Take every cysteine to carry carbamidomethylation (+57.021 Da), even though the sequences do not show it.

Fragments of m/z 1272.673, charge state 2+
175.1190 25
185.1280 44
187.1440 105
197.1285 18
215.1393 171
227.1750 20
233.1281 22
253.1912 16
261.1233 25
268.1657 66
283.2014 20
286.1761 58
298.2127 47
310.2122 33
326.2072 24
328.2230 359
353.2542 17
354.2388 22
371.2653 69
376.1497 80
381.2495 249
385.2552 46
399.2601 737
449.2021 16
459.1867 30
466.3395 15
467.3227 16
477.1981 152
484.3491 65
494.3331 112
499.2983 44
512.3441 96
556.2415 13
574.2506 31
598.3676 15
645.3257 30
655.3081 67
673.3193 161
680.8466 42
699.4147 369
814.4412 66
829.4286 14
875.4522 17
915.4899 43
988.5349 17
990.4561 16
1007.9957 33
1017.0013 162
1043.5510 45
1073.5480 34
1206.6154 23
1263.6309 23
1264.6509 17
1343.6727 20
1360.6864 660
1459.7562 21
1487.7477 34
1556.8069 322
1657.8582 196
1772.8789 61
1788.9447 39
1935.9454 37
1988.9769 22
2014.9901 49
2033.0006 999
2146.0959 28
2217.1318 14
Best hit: TILAIPYDTPVPGYQTN(deam)TVNPLR
Confidence in the match: 0.99
Modified residues: deamidation on N17 | Elemental formula: C116H182N28O36 | Monoisotopic mass: 2543.3272 Da | Matched intensity: 91% | Backbone bonds with an ion: 20 of 22 | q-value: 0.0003
Marked peaks:
175.1190 y1
185.1280 LA internal
187.1440 a2
197.1285 b2-H2O
215.1393 b2
227.1750 IL internal
233.1281 PY-CO internal
261.1233 PY internal
298.2127 ILA internal
310.2122 b3-H2O
328.2230 b3
371.2653 a4
376.1497 PYD internal
381.2495 b4-H2O
385.2552 y3
399.2601 b4
477.1981 PYDT internal
484.3491 a5
494.3331 b5-H2O
499.2983 y4
512.3441 b5
574.2506 PYDTP internal
598.3676 y5
673.3193 PYDTPV internal
680.8466 y12 2+
699.4147 y6
814.4412 y7
829.4286 y15 2+
915.4899 y8
988.5349 b9
1007.9957 y18-H2O 2+
1017.0013 y18 2+
1043.5510 y9
1073.5480 y19 2+
1206.6154 y10
1263.6309 y11
1360.6864 y12
1459.7562 y13
1556.8069 y14
1657.8582 y15
1772.8789 y16
1935.9454 y17
2014.9901 y18-H2O
2033.0006 y18
2146.0959 y19
2217.1318 y20

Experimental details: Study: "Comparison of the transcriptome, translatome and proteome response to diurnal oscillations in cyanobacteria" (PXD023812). The sample was taken from Synechocystis sp. PCC 6803 substr. GT-I. The proteins had been digested by trypsin. Instrument = Q Exactive HF; fragmentation = HCD.